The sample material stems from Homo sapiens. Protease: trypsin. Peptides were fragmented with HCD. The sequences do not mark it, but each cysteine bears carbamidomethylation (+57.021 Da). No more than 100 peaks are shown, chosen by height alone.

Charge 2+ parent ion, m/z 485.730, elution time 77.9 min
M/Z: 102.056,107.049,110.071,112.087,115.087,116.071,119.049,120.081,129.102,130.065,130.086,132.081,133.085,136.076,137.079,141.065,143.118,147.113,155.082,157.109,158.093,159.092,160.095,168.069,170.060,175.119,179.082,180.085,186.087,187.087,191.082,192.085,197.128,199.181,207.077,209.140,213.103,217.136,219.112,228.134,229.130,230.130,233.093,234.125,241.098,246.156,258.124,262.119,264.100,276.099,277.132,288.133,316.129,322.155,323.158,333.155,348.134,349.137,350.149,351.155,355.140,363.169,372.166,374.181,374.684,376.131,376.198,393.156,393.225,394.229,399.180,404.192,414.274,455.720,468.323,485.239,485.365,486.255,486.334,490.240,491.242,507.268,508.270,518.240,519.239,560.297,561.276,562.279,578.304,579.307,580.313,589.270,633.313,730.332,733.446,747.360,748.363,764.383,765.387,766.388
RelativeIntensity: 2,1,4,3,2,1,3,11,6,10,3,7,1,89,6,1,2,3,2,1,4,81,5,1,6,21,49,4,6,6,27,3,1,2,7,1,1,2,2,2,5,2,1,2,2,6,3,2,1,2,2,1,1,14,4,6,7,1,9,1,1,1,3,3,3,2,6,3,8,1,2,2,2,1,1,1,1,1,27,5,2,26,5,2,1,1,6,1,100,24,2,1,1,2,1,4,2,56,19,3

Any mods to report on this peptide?
Yes, the following: carbamylation on the N-terminus.

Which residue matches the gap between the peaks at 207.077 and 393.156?
A gap of 186.079 fits tryptophan (W), residue mass 186.079.

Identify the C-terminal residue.
Arginine (R)

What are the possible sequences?
(carb)-YWANFAR
Chance of being right: 99%

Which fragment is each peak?
175.12: y1; 246.16: y2; 393.23: y3; 507.27: y4; 578.30: y5; 764.38: y6; 207.08: b1; 393.16: b2; 157.11: y1-H2O; 158.09: y1-NH3; 229.13: y2-NH3; 376.20: y3-NH3; 490.24: y4-NH3; 561.28: y5-NH3; 747.36: y6-NH3; 374.18: y6-NH3++; 179.08: a1; 186.09: internal AN; 219.11: internal FA; 230.13: internal WA-CO; 234.13: internal NF-CO; 258.12: internal WA; 262.12: internal NF; 333.16: internal ANF; 372.17: internal WAN; 404.19: internal ANFA; 519.24: internal WANF; 112.09: Imm-R-NH3; 120.08: Imm-F; 136.08: Imm-Y; 159.09: Imm-W; 137.08: Imm-Y iso1; 160.10: Imm-W iso1; 180.09: a1 iso1; 374.68: y6-NH3++ iso1; 394.23: y3 iso1; 491.24: y4-NH3 iso1; 508.27: y4 iso1; 562.28: y5-NH3 iso1; 579.31: y5 iso1; 580.31: y5 iso2; 748.36: y6-NH3 iso1; 765.39: y6 iso1; 766.39: y6 iso2

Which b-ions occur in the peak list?
b1 and b2.

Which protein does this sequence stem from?
Acetylcholinesterase (ACHE, P22303), residues 510 to 516; number of other genes with the same peptide: 2.